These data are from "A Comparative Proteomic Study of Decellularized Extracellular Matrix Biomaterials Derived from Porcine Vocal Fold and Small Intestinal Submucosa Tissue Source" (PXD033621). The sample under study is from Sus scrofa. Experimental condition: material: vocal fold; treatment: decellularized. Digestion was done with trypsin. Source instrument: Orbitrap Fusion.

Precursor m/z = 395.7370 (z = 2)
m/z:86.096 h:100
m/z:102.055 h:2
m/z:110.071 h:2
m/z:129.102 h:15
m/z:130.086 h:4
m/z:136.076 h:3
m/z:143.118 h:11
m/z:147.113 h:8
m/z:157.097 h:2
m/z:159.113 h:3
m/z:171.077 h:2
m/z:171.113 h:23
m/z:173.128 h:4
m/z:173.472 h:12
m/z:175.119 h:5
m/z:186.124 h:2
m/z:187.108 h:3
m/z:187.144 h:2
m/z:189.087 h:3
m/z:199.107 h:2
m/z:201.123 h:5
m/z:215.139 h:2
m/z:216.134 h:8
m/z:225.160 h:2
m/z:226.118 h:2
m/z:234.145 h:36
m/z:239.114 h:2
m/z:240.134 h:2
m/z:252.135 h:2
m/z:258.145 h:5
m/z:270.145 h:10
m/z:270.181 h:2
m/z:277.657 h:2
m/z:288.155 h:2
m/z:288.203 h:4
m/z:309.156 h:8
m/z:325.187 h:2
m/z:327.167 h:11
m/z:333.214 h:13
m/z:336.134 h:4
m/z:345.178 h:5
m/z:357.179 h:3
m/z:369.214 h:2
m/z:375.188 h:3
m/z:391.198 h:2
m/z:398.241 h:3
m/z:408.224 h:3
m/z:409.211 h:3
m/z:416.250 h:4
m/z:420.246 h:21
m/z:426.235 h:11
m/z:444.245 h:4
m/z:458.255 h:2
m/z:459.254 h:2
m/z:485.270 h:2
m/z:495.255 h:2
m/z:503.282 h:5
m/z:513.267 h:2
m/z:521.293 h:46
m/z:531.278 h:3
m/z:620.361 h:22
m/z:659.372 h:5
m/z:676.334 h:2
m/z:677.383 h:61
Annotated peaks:
imm(L/I): 86.10
y1-H2O: 129.10
y1-NH3: 130.09
a2: 143.12
y1: 147.11
GV internal: 157.10
SV-CO internal: 159.11
TS-H2O internal: 171.08
b2: 171.11
VT-CO internal: 173.13
SV internal: 187.11
TS internal: 189.09
VT internal: 201.12
y2-H2O: 216.13
y2: 234.15
GVT-H2O internal: 240.13
GVT internal: 258.15
VTS-H2O internal: 270.15
b3: 270.18
VTS internal: 288.16
y3: 333.21
GVTS internal: 345.18
TSVS internal: 375.19
y4: 420.25
y5-H2O: 503.28
y5: 521.29
y6: 620.36
y7-H2O: 659.37
y7: 677.38
Proposed peptide: LGVTSVSK
Estimated probability: 0.99
Monoisotopic mass: 789.4596 Da | Precursor neutral mass: 789.459 Da